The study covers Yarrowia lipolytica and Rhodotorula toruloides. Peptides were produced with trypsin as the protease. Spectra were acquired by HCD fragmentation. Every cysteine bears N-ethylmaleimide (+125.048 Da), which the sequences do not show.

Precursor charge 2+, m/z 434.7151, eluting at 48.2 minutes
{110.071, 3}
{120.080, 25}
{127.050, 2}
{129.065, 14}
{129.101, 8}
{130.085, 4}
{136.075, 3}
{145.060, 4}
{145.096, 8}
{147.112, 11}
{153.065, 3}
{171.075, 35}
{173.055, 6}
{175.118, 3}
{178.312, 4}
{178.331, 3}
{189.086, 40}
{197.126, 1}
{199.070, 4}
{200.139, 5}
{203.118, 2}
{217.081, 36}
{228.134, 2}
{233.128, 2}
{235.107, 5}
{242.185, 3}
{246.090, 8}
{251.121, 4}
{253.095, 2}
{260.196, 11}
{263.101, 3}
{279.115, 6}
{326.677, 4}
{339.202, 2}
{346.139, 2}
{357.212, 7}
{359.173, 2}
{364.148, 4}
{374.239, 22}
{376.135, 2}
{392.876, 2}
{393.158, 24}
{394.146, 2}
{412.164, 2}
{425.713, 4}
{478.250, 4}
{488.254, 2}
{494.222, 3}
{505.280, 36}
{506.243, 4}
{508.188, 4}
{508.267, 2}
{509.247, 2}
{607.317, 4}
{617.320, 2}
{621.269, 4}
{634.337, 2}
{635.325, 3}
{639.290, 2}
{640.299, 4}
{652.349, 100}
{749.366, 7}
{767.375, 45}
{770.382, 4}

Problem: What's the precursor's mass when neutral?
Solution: By the relation M = (m/z − 1.00728) × 2, M is 867.416 Da.

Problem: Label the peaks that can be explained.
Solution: 147.112 (y1 +K) | 260.196 (y2 +L) | 374.239 (y3 +N) | 505.280 (y4 +M) | 652.349 (y5 +F) | 326.677 (y5^2) | 767.375 (y6 +D) | 217.081 (b2 +TD) | 364.148 (b3 +F) | 129.101 (y1-H2O) | 130.085 (y1-NH3) | 242.185 (y2-H2O) | 357.212 (y3-NH3) | 488.254 (y4-NH3) | 635.325 (y5-NH3) | 749.366 (y6-H2O) | 199.070 (b2-H2O) | 346.139 (b3-H2O) | 189.086 (a2) | 425.713 (precursor-H2O^2) | 200.139 (internal NL-CO) | 228.134 (internal NL) | 235.107 (internal DF-CO) | 246.090 (internal MN) | 251.121 (internal FM-CO) | 263.101 (internal DF) | 279.115 (internal FM) | 359.173 (internal MNL) | 393.158 (internal FMN) | 394.146 (internal DFM) | 506.243 (internal FMNL) | 508.188 (internal DFMN) | 120.080 (Imm-F)

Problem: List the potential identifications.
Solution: {"TDFMNLK": 0.99}

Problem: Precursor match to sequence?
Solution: Expected m/z 434.7153; deviation -0.5 ppm.

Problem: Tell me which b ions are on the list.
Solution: b2 and b3.

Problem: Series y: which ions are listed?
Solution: y1, y2, y3, y4, y5 and y6.

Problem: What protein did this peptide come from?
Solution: RHTO0S21e01068g1_1 (RHTO0S_21e01068g, A0A061BLP9, Rhodotorula toruloides), residues 121 to 127; number of other genes with the same peptide: 3.